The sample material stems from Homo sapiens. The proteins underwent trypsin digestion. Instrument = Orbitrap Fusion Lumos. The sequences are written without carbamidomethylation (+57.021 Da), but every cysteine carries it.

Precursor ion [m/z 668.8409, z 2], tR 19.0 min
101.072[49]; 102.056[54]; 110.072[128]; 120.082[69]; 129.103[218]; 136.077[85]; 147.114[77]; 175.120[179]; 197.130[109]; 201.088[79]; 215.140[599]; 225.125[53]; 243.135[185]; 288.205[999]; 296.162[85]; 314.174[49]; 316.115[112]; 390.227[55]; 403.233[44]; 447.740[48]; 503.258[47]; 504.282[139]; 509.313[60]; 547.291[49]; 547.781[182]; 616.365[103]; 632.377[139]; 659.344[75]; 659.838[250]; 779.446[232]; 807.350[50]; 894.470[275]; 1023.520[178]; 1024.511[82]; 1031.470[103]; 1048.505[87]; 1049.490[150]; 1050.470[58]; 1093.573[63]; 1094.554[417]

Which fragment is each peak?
{"175.12": "y1 +R", "288.21": "y2 +L", "403.23": "y3 +D", "504.28": "y4 +T", "632.38": "y5 +K", "779.45": "y6 +F", "390.23": "y6²⁺", "894.47": "y7 +D", "447.74": "y7²⁺", "1023.52": "y8 +Q[+0.9840]", "1094.55": "y9 +A", "547.78": "y9²⁺", "243.14": "b2 +EI", "314.17": "b3 +A", "1049.49": "b9", "503.26": "y8-H2O²⁺", "225.13": "b2-H2O", "296.16": "b3-H2O", "1031.47": "b9-H2O", "102.06": "a1", "215.14": "a2", "659.84": "precursor-H2O²⁺", "201.09": "internal AQ[+0.9840]", "316.12": "internal AQ[+0.9840]D", "120.08": "immonium F"}

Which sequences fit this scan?
EIAQ[+0.9840]DFKTDLR
Certainty: 99%

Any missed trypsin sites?
The missed-cleavage count is 1, with no cut after K7.

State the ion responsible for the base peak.
At m/z 288.205: y2, corresponding to the last 2 residues (LR), charge 1+.

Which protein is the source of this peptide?
Histone H3.3 (H3-3A, P84243), residues 74 to 84 (other genes whose proteins hold it: 3).